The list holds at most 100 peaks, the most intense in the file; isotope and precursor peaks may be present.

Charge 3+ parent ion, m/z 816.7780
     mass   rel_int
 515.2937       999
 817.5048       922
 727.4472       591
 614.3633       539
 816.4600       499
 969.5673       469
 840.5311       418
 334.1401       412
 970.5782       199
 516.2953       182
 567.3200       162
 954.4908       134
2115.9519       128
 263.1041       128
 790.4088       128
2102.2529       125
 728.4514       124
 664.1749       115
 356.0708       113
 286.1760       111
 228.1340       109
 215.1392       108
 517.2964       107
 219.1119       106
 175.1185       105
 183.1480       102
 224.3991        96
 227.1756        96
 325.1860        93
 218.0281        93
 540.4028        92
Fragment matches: 175.1185 y1 +R | 515.2937 y5 | 614.3633 y6 +V | 727.4472 y7 +L | 840.5311 y8 +I | 969.5673 y9 +E | 567.3200 b5 | 954.4908 b8 +WSN | 227.1756 internal-LL | 228.1340 internal-QV | 325.1860 internal-PQV | 516.2953 y5 M+1 | 517.2964 y5 M+2 | 728.4514 y7 M+1 | 970.5782 y9 M+1
Call: KNPQVWSNPSDLLEILVPGVSR 0.90
Molecular formula: C110H178N30O33
Precursor neutral mass: 2447.312 Da

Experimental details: Biological source: Homo sapiens. Recorded for this sample: material: lung tissue; clinical group: adjacent non-malignant lung tissue; method: nanoLC-MS/MS, Q Exactive Plus, data-dependent, label-free. Enzyme: trypsin. Fragmentation technique: HCD.